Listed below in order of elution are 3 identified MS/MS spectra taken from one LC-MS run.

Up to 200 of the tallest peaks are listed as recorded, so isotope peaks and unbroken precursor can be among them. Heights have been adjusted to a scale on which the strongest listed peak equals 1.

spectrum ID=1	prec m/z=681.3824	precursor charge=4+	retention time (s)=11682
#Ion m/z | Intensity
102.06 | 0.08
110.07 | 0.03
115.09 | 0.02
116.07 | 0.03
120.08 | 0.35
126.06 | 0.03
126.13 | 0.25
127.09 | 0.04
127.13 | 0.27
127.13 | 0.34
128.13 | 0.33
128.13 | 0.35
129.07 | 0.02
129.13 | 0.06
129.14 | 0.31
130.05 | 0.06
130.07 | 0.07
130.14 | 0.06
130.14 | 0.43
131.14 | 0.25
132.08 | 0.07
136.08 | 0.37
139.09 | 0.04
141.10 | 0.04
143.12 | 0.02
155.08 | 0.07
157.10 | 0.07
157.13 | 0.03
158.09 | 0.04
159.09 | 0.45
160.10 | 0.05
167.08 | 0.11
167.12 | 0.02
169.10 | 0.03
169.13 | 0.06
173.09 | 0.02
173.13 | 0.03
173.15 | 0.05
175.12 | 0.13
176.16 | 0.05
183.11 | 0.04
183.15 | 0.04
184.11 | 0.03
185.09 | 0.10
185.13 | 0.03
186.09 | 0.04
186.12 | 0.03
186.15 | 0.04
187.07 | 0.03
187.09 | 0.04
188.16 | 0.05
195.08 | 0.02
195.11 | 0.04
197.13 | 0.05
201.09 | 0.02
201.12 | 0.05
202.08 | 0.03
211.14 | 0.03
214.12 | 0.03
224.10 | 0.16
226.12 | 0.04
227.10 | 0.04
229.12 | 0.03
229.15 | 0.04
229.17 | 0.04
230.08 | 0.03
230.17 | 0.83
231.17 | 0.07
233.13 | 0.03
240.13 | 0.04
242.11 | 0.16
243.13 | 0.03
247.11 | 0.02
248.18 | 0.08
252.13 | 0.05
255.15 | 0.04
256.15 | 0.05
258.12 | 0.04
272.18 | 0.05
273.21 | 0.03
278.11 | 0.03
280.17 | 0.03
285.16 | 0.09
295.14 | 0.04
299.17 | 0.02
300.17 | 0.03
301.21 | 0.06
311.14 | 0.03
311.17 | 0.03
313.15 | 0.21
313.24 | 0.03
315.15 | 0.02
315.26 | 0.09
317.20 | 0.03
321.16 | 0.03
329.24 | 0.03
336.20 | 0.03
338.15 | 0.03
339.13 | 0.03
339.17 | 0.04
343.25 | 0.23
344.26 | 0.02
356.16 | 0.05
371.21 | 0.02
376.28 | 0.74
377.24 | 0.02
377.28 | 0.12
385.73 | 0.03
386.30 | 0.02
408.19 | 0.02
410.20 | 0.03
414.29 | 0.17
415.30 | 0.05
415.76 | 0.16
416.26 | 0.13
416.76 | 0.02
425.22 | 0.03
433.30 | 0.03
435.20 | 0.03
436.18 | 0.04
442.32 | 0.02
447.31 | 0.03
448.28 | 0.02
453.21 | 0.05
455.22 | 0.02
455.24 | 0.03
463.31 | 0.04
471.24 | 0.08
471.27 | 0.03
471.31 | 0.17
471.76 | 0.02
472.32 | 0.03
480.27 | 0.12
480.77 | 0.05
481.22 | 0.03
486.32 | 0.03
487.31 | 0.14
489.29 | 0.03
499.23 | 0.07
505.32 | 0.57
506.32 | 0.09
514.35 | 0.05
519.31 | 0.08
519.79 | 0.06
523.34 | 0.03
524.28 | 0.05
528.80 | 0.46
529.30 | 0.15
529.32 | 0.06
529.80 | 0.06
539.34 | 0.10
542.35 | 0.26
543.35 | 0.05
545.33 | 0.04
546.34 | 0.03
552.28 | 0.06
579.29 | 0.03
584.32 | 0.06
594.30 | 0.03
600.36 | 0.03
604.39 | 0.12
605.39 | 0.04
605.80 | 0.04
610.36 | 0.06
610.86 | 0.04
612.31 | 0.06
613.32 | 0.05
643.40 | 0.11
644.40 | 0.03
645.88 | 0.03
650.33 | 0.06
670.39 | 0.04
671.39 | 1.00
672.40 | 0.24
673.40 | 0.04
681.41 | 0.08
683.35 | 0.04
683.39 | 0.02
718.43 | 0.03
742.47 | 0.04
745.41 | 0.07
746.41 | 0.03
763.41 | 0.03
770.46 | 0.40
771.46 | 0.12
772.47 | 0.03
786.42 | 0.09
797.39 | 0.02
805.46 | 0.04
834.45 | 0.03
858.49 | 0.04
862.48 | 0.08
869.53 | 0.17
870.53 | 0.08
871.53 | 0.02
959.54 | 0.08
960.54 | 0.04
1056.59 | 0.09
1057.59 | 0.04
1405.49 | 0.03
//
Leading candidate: (+229.16)-IAGAEVVPSGAWLANPPGSNVEK(+229.16) as its M+1 isotope - almost certain, 99%
Annotation: b5 at 671.39, intact tag at 230.17, y1 at 376.28, y2 at 505.32, y8²⁺ at 528.80, imm. W at 159.09, reporter at 130.14, b6 at 770.46, reporter at 128.13, reporter at 127.13, reporter at 128.13, reporter at 129.14, reporter at 127.13, b4 at 542.35, reporter at 131.14, reporter at 126.13, b5 13C at 672.40, b1 at 343.25, int PSGA at 313.15, b2 at 414.29, b3 at 471.31, b7 at 869.53, int PSG-H2O at 224.10, int PSG at 242.11, y8²⁺ 13C at 529.30, y2-H2O at 487.31, y1 13C at 377.28, y7²⁺ at 480.27, y3 at 604.39, b6 13C at 771.46, a5 at 643.40, int PS-H2O at 167.08, int PS at 185.09, y2 13C at 506.32, a1 at 315.26, y8 at 1056.59, y6 at 862.48, imm. E at 102.06, y7 at 959.54, b7 13C at 870.53, int PG at 155.08, int PSGAW at 499.23, int PS-CO at 157.10, intact tag 13C at 231.17, int VP-CO at 169.13, reporter at 130.14, int PPGSNV at 552.28, y8²⁺ 13C2 at 529.80, reporter at 129.13, y8-H2O²⁺ at 519.79, int PSGAWL at 612.31, int PGSN at 356.16, int EV-CO at 201.12, int WL-CO at 272.18, b4 13C at 543.35, int VP at 197.13, b2 13C at 415.30, a4 at 514.35, y7²⁺ 13C at 480.77, int PPGSN at 453.21, imm. W 13C at 160.10, int PSGAWL 13C at 613.32, int PPG at 252.13, a6 at 742.47, int AN-CO at 158.09, int PPGS at 339.17, b5 13C2 at 673.40, int PG-CO at 127.09, int AN at 186.09, y7 13C at 960.54, y8 13C at 1057.59, int AW at 258.12, int PP at 195.11, y3 13C at 605.39, y5 at 805.46, int NV-CO at 186.12, int LA-CO at 157.13, a5 13C at 644.40, b3 13C at 472.32, y4 at 718.43, y7-H2O²⁺ at 471.27, int NV at 214.12, int WL at 300.17, int SN at 202.08, b6 13C2 at 772.47, int LA at 185.13, int EV at 229.12, int PGSNV at 455.22, int LAN at 299.17, int AG at 129.07, int AE-CO at 173.09, int PP-CO at 167.12, int GAW at 315.15, a2 at 386.30, b7 13C2 at 871.53, b1 13C at 344.26, int AE at 201.09, int AWL at 371.21, y7-NH3²⁺ at 471.76

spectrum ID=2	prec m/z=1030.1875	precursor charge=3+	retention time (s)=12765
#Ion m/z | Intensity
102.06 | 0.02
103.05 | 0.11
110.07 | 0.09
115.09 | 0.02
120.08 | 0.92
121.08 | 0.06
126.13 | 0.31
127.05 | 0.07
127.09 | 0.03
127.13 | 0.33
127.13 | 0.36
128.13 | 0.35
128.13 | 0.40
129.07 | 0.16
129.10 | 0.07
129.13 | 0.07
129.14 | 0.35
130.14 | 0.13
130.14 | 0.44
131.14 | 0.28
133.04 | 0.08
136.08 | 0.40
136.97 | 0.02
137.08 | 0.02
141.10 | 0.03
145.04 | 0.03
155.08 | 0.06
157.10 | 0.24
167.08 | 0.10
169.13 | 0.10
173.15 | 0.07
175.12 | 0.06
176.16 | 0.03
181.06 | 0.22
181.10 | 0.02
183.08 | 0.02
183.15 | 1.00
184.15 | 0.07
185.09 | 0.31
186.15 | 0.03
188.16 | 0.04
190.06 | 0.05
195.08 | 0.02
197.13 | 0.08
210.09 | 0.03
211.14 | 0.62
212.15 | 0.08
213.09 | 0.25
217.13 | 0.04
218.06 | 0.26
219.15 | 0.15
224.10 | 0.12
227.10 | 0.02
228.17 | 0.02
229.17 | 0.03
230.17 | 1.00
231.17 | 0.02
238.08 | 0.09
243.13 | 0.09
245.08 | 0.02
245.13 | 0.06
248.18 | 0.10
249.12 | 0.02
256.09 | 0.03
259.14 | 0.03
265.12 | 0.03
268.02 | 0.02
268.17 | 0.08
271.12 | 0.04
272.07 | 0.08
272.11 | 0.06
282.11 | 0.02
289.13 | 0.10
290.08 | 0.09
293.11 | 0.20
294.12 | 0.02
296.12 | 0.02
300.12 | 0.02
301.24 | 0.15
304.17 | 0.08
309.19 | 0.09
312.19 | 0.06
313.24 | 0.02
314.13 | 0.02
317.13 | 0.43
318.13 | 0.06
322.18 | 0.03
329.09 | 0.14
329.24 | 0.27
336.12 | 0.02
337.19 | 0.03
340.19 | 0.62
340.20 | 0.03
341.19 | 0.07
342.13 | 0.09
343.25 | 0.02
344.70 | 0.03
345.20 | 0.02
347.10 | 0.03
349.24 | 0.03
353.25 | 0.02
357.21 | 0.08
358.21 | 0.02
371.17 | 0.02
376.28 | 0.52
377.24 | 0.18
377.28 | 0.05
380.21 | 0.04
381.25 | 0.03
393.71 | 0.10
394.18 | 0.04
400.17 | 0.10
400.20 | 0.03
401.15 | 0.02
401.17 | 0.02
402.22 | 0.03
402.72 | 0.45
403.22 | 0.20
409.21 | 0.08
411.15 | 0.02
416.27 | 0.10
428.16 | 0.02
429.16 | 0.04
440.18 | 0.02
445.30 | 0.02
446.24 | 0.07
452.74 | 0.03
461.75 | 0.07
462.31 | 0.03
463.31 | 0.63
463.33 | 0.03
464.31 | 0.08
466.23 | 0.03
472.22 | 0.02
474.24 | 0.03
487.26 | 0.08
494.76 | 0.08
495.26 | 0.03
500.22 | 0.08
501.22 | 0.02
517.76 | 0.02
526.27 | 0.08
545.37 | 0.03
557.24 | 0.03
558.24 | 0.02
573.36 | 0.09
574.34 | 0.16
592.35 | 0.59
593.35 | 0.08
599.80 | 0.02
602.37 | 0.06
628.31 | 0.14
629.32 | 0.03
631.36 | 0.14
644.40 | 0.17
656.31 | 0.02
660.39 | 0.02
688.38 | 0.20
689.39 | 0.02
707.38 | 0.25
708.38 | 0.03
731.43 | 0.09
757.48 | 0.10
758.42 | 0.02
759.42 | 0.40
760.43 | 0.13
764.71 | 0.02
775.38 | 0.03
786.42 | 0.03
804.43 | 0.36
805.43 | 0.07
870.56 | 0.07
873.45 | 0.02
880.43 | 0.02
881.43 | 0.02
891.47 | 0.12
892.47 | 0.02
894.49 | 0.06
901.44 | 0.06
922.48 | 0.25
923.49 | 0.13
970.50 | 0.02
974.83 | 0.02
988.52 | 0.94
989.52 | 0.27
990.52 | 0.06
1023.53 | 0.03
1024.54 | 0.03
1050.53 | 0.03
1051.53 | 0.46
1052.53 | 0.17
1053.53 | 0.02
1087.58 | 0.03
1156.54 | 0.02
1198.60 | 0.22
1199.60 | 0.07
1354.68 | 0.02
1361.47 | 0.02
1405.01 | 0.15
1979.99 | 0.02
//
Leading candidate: (+229.16)-VSTNGAYEFPLEC(+57.02)GVFVPSPDESK(+229.16) as its M+1 isotope - almost certain, 99%
Annotation: intact tag at 230.17, int PL-CO at 183.15, y7 at 988.52, imm. F at 120.08, y2 at 463.31, int PL at 211.14, int PLE at 340.19, y3 at 592.35, y1 at 376.28, b8 at 1051.53, y5²⁺ at 402.72, reporter at 130.14, int C(+57.02)GV at 317.13, imm. Y at 136.08, reporter at 128.13, b6 at 759.42, reporter at 127.13, y5 at 804.43, reporter at 129.14, reporter at 128.13, reporter at 127.13, int PS at 185.09, reporter at 126.13, reporter at 131.14, b1 at 329.24, y7 13C at 989.52, int C(+57.02)G at 218.06, y4 at 707.38, int PD at 213.09, b7 at 922.48, int GV at 157.10, b9 at 1198.60, b5 at 688.38, y5²⁺ 13C at 403.22, int YE at 293.11, b8 13C at 1052.53, int GA at 129.07, y3-H2O at 574.34, a1 at 301.24, int EC(+57.02)G-H2O at 329.09, b4 at 631.36, b7 13C at 923.49, b6 13C at 760.43, reporter at 130.14, y6 at 891.47, y5-H2O²⁺ at 393.71, int VP-CO at 169.13, b2 at 416.27, int PS-H2O at 167.08, int EC(+57.02) at 290.08, a6 at 731.43, int LE at 243.13, int PDE at 342.13, y3 13C at 593.35, y7²⁺ at 494.76, y2 13C at 464.31, int VP at 197.13, int PL 13C at 212.15, int GVF at 304.17, imm. C(cam) at 133.04, int EC(+57.02)-H2O at 272.07, int PLEC(+57.02) at 500.22, int EFPL at 487.26, int PLE 13C at 341.19, reporter at 129.13, y5 13C at 805.43, b9 13C at 1199.60, y6²⁺ at 446.24, int GV-CO at 129.10, int PL-CO 13C at 184.15, y7 13C2 at 990.52, int FP at 245.13, imm. F 13C at 121.08, a7 at 894.49, int C(+57.02)GV 13C at 318.13, int C(+57.02)G-CO at 190.06, y1 13C at 377.28, int FP-CO at 217.13, int SPDE at 429.16, int PLE-H2O at 322.18, a8 13C at 1024.54, int PLEC(+57.02)G at 557.24, y7²⁺ 13C at 495.26, int YE-CO at 265.12, a8 at 1023.53, y4 13C at 708.38, int EC(+57.02)G at 347.10, y5-H2O at 786.42, y8 at 1087.58, b8 13C2 at 1053.53, b5 13C at 689.39, intact tag 13C at 231.17, int PLEC(+57.02) 13C at 501.22, y6 13C at 892.47, y2-H2O at 445.30, int PLEC(+57.02)G 13C at 558.24, int FPL at 358.21, a5 at 660.39, imm. Y 13C at 137.08, imm. E at 102.06, int SPD at 300.12, y7-H2O at 970.50, int SPD-H2O at 282.11, int PLEC(+57.02)GV at 656.31, y6-H2O at 873.45, int YEF at 440.18, int YE 13C at 294.12, int DE at 245.08

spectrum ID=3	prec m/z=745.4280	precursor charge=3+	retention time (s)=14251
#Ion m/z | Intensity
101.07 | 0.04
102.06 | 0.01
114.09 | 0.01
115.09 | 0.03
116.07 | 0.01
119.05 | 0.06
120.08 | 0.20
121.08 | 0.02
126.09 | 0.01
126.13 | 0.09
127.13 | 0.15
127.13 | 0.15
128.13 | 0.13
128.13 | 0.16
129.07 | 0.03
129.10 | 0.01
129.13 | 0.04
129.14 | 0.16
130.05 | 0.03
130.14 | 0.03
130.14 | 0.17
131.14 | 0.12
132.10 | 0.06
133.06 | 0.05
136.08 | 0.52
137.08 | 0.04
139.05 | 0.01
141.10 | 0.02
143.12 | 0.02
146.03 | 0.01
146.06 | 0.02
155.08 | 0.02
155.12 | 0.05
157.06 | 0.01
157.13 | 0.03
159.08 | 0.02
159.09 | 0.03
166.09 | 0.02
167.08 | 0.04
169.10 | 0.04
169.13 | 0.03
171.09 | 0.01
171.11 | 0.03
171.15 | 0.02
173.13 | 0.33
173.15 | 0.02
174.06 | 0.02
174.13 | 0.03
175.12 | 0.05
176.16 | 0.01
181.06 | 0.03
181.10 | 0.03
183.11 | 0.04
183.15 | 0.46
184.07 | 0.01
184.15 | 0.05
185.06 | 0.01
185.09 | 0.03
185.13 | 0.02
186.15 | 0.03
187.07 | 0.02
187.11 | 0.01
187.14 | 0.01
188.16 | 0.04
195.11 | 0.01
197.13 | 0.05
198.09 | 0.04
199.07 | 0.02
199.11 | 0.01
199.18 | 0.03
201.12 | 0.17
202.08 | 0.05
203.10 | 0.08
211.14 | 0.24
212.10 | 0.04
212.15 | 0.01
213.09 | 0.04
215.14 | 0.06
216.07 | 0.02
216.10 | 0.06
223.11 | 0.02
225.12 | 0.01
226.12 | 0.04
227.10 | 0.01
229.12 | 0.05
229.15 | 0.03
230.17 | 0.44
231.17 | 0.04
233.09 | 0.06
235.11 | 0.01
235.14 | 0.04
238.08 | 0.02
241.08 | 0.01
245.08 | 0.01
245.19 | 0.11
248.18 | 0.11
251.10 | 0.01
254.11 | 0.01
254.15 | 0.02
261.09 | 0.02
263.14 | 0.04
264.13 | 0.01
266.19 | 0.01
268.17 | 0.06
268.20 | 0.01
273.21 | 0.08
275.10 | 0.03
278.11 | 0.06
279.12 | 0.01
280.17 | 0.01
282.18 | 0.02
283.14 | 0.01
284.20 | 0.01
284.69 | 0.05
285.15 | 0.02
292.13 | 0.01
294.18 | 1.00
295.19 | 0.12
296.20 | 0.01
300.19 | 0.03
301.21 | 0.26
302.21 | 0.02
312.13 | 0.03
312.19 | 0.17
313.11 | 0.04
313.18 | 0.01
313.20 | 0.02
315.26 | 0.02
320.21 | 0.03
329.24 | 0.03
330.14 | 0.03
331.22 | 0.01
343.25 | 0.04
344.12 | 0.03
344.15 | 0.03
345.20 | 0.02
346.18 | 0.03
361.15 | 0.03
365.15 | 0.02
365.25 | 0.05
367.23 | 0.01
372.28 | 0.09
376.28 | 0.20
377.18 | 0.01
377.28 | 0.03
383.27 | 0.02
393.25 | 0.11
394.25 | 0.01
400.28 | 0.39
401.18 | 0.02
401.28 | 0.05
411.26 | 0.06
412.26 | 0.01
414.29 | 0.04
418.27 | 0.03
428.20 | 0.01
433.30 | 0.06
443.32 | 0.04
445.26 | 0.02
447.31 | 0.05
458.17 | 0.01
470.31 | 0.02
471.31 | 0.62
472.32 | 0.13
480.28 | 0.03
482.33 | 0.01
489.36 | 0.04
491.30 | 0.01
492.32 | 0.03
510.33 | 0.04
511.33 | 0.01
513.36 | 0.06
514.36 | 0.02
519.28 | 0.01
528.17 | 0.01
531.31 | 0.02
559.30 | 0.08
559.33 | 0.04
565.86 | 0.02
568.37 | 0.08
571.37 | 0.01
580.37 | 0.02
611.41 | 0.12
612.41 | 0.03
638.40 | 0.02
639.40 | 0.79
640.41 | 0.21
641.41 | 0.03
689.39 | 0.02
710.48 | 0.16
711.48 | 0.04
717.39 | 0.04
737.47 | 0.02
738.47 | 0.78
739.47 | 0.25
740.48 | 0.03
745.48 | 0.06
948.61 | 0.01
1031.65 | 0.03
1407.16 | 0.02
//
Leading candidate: (+229.16)-AVAPAVPLTVVYNSQYSLL - highly likely, 90%
Annotation: int PLT-H2O at 294.18, b5 at 639.40, b6 at 738.47, b3 at 471.31, imm. Y at 136.08, intact tag at 230.17, b2 at 400.28, b1 at 301.21, b6 13C at 739.47, b5 13C at 640.41, int PLT at 312.19, reporter at 130.14, reporter at 129.14, a6 at 710.48, reporter at 128.13, reporter at 127.13, reporter at 127.13, b3 13C at 472.32, reporter at 128.13, a5 at 611.41, reporter at 131.14, int PLT-H2O 13C at 295.19, y2 at 245.19, a2 at 372.28, reporter at 126.13, a1 at 273.21, b4 at 568.37, int VPLT at 411.26, y1 at 132.10, int VAP at 268.17, b2 13C at 401.28, imm. Y 13C at 137.08, a6 13C at 711.48, a3 at 443.32, intact tag 13C at 231.17, int PLTVV at 510.33, imm. Q at 101.07, reporter at 129.13, a5 13C at 612.41, reporter at 130.14, int NSQ-H2O at 312.13, b6 13C2 at 740.48, b5 13C2 at 641.41, int NSQ at 330.14, b9-H2O at 1031.65, int TVV at 300.19, int TVV-H2O at 282.18, int YNS at 365.15, b1 13C at 302.21, int PLT 13C at 313.20, int VYN at 377.18, y1-H2O at 114.09, int PLTVV 13C at 511.33, b8 at 948.61, int VPLT 13C at 412.26

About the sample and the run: Sample source (organism): Emiliania huxleyi. The proteins underwent trypsin digestion. MS/MS on Q Exactive HF, fragmentation by HCD.